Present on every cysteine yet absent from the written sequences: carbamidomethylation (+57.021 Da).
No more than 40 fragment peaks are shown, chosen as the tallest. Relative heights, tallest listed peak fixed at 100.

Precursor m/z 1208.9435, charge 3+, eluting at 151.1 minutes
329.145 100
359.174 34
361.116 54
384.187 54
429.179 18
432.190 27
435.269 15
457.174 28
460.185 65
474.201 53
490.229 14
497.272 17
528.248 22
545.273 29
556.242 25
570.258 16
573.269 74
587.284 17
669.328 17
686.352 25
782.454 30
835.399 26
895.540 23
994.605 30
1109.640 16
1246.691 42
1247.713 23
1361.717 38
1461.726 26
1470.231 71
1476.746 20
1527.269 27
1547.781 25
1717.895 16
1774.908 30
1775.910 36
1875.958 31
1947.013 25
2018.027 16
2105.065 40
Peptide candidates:
1. VDNMIIPSEGFFGISAATGGLADDHDVLSFLLFR - 0.99
Modifications: none
Elemental formula: C165H250N40O50S
Matched intensity: 78%
Bonds covered: 18 of 33
Neutral mass: 3623.809 Da
Interpreted peaks:
329.145 b3
359.174 int. NMI
361.116 int. DNM
432.190 a4
435.269 y3
460.185 b4
474.201 int. DNMI
545.273 a5
556.242 b5-NH3
573.269 b5
669.328 b6-NH3
686.352 b6
782.454 y6
895.540 y7
994.605 y8
1109.640 y9
1246.691 y10
1361.717 y11
1461.726 y28-NH3^2
1470.231 y28^2
1476.746 y12
1547.781 y13
1717.895 y15
1774.908 y16
1775.910 y16 isotope
1875.958 y17
2018.027 y19
2105.065 y20

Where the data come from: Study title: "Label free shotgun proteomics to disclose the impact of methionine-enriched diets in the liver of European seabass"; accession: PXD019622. The analysed material came from Dicentrarchus labrax. Experimental condition: material: liver; time: 85 days of feeding. Cleavage enzyme: trypsin. Measurements were performed with Q Exactive as the instrument.